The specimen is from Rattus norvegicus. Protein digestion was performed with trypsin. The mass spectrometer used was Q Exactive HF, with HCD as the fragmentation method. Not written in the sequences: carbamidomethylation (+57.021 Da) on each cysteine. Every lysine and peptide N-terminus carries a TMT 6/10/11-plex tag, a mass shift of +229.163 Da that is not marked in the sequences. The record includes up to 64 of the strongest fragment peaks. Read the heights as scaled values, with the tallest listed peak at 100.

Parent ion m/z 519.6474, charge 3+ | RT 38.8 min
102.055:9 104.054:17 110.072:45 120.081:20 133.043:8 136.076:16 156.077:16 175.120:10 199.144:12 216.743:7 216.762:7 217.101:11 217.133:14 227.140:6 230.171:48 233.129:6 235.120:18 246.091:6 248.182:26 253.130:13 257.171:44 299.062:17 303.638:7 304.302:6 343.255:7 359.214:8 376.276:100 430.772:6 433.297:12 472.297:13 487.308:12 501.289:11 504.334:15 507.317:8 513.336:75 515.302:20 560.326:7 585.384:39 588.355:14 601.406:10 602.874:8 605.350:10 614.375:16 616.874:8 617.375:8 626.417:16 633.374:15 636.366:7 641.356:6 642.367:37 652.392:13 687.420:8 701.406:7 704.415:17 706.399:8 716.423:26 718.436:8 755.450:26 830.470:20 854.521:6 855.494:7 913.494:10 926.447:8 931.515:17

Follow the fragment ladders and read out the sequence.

The neutral mass calculated from the precursor m/z 519.6474 and charge 3+ is 1555.920 Da.

The y series is read from the C-terminus and starts from water plus a proton (19.018):
y1 376.276: +357.258 = K(+229.16)
y2 513.336: +137.060 = H
y3 626.417: +113.081 = L/I
Remaining mass between the last y ion and MH+: 930.51 = an unread stretch

Starting from a proton (1.007), the b series reads from the N-terminus:
b1 359.214: +358.207 = E with the terminal +229.16
b2 472.297: +113.083 = L/I
b3 585.384: +113.087 = L/I
b4 716.423: +131.039 = M
b5 830.470: +114.047 = N
b6 931.515: +101.045 = T
The gap from the last b ion to the whole peptide (MH+, less water) is 607.40, which corresponds to an unread stretch

This spectrum was matched to EILMNTLHK, which has a computed mass of 1555.916 Da. These steps cannot tell L from I.

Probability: 99%
Peak identities: imm E at 102.055, imm M at 104.054, imm H at 110.072, cleaved tag at 230.171, internal MN at 246.091, y2++ at 257.171, b1 at 359.214, y1 at 376.276, b2 at 472.297, y2 at 513.336, b3 at 585.384, y3 at 626.417, b4 at 716.423, b5 at 830.470, b6-H2O at 913.494, b6 at 931.515